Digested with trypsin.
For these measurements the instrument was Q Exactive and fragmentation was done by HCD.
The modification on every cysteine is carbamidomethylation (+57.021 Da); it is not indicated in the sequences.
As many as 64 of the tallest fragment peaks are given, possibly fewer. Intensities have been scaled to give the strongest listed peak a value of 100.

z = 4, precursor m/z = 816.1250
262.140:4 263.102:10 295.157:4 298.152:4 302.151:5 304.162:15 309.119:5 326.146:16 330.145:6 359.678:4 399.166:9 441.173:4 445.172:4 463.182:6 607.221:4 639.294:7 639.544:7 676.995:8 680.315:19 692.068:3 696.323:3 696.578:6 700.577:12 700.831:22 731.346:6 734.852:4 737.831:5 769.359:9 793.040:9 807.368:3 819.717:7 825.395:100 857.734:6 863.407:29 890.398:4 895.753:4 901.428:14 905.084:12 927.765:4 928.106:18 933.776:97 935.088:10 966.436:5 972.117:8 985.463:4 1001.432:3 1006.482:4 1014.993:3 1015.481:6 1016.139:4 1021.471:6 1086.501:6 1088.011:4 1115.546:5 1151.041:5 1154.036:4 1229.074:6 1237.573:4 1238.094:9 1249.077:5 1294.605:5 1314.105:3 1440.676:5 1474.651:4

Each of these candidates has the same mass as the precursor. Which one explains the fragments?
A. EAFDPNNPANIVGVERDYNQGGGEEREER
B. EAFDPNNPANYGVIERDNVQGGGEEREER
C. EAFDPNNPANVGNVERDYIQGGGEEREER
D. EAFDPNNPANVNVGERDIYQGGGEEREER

B: EAFDPNNPANYGVIERDNVQGGGEEREER.

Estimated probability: 0.99
Interpreted peaks: 825.395 is y22 3+ | 933.776 is y25 3+ | 863.407 is y23 3+ | 680.315 is y12 2+ | 326.146 is internal PNN | 304.162 is y2 | 901.428 is y24 3+ | 263.102 is internal FD | 769.359 is y20 3+ | 793.040 is y21 3+ | 676.995 is y18 3+ | 972.117 is y26 3+ | 731.346 is y19 3+ | 1229.074 is y22-NH3 2+ | 330.145 is b3-H2O | 463.182 is b4 | 737.831 is y13 2+ | 1151.041 is b21 2+ | 1294.605 is y23 2+ | 1474.651 is y13 | 445.172 is b4-H2O | 441.173 is internal DPNN | 295.157 is y4 2+ | 1088.011 is y19-NH3 2+ | 1006.482 is y18-NH3 2+ | 359.678 is y5 2+ | 1237.573 is y22 2+ | 807.368 is y14-NH3 2+ | 1001.432 is y9-NH3 | 1014.993 is y18 2+